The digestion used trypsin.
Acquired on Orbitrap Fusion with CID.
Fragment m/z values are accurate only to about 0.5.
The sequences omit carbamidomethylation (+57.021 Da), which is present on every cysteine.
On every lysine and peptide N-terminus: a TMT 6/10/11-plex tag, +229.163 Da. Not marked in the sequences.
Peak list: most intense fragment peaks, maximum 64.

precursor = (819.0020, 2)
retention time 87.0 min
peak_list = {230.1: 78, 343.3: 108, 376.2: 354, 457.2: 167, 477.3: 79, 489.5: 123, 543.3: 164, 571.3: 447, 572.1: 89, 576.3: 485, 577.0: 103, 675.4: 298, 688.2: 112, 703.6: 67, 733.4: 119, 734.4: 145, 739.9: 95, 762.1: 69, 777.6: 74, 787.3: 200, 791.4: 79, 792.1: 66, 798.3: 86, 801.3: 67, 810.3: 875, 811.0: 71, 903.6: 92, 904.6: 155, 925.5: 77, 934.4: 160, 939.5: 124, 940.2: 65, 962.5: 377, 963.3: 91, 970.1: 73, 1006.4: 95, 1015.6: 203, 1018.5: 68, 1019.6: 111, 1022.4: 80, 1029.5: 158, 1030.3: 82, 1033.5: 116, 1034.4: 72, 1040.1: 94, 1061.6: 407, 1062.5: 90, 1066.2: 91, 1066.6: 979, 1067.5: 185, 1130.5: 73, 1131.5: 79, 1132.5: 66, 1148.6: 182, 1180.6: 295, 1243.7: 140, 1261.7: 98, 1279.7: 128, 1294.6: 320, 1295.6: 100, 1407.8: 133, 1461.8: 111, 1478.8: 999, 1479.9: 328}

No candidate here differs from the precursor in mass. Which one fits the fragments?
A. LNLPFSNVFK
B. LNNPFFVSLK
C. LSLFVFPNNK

Result: B, LNNPFFVSLK.

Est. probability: 99%
Fragment annotation: 1066.6: y7, 810.3: precursor-H2O 2+, 576.3: y3, 571.3: b3, 1061.6: b7, 962.5: b6, 376.2: y1, 1294.6: y9, 675.4: y4, 1180.6: y8, 1067.5: y7 iso1, 1148.6: b8, 457.2: b2, 543.3: a3, 934.4: a6, 1243.7: b9-H2O, 489.5: y2, 343.3: b1, 1295.6: y9 iso1, 1261.7: b9, 963.3: b6 iso1, 1062.5: b7 iso1, 572.1: b3 iso1, 798.3: b5-NH3, 1131.5: b8-NH3, 1130.5: b8-H2O, 1132.5: b8-NH3 iso1